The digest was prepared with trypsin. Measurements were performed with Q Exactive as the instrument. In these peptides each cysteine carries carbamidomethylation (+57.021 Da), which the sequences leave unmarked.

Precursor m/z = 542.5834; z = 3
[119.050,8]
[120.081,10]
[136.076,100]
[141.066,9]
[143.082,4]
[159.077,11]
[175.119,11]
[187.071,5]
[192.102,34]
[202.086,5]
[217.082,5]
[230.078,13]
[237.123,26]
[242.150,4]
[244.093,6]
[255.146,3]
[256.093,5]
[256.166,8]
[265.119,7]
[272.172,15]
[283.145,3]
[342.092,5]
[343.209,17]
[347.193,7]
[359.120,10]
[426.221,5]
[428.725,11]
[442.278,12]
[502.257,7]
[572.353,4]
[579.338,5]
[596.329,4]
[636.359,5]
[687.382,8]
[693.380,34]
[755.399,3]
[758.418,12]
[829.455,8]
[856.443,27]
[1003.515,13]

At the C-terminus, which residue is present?
The residue is arginine (R).

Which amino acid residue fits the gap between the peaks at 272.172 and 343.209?
The observed gap, 71.037, agrees with the residue mass of alanine (A), 71.037.

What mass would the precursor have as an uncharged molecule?
It comes to 1624.728 Da, via (m/z − 1.00728) × 3.

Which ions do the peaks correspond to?
120.081 Imm-F
136.076 Imm-Y
175.119 y1
217.082 internal TD
230.078 internal DN
237.123 a2
244.093 internal NE
255.146 y2-NH3
265.119 b2
272.172 y2
343.209 y3
347.193 y7++
359.120 internal DNE
428.725 y8++
442.278 y4
502.257 y9++
579.338 y5
636.359 y6
693.380 y7
856.443 y8
1003.515 y9

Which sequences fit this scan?
- YTDNEFYGGHVAPR (confident)

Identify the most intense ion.
What appears at m/z 136.076 is Imm-Y, namely the immonium ion of tyrosine.

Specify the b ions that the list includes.
b2.